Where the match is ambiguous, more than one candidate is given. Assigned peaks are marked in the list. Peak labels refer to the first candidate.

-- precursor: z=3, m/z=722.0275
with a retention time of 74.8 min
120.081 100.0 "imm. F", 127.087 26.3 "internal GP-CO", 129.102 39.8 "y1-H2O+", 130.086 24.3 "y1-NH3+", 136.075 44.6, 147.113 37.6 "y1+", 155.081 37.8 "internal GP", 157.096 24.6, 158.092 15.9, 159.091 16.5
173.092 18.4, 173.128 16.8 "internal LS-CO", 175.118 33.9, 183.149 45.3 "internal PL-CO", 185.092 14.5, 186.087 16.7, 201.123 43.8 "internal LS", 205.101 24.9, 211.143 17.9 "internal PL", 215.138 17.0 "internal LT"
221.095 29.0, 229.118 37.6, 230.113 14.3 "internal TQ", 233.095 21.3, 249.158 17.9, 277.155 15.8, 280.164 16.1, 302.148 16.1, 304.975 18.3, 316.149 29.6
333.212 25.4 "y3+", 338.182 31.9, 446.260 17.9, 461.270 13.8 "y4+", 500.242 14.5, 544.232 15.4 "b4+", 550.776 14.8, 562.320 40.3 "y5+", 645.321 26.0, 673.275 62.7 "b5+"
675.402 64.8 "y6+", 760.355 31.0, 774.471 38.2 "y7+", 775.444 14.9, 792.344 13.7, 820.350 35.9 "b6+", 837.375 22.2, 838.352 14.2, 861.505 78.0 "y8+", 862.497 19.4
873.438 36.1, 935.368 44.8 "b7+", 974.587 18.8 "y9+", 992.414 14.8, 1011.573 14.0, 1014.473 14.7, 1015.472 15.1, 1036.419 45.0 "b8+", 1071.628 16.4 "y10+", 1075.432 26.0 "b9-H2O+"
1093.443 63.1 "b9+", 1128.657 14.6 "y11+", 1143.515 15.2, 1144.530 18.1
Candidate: REEEEFN[Deamidated]TGPLSVLTQSVK
ID confidence: firm
PTMs: deamidation on N7; Calculated mass: 2163.0695 Da; Precursor error: -4.1 ppm; Matched intensity: 57%; Backbone bonds with an ion: 14 of 18; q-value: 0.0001; Protein: Small nuclear ribonucleoprotein Sm D2 (Snrpd2, P62317); Protein positions: 19-37; Organism: Mus musculus

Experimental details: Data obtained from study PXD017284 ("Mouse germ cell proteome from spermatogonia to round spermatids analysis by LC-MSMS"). The sample originates from Mus musculus. Recorded for this sample: material: male germ cells; time: round spermatids; fraction: fraction 1. Proteolysis: trypsin. Instrument = Q Exactive HF; fragmentation = HCD.